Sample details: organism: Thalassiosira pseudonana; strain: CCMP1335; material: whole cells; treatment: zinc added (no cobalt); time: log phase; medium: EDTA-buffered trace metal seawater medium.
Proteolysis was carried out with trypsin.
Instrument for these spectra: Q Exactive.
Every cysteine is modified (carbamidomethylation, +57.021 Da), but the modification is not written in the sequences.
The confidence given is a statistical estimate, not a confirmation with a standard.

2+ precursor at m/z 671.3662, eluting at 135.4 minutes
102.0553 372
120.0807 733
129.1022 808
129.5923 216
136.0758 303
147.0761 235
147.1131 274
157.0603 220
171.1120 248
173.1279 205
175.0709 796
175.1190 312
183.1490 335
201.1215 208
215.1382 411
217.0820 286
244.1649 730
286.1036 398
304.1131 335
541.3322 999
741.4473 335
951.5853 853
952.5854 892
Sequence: SSESPISLPSLPK - 0.99
Chemical formula: C59H100N14O21
Calculated monoisotopic mass: 1340.7187 Da
Precursor error: -0.7 ppm
Share of listed intensity explained: 76%
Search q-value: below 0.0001
Observed mass: 1340.718 Da
Stretches of unproven order: P5-I6, S7-L8, P9-L11
Peaks accounted for:
102.0553 372 E immonium
120.0807 733 ?
129.1022 808 y1-H2O
129.5923 216 ?
136.0758 303 ?
147.0761 235 a2
147.1131 274 y1
157.0603 220 b2-H2O
171.1120 248 ?
173.1279 205 internal IS-CO
175.0709 796 b2
175.1190 312 ?
183.1490 335 ?
201.1215 208 internal IS
215.1382 411 ?
217.0820 286 internal SE
244.1649 730 y2
286.1036 398 b3-H2O
304.1131 335 b3
541.3322 999 y5
741.4473 335 y7
951.5853 853 y9
952.5854 892 y9 isotope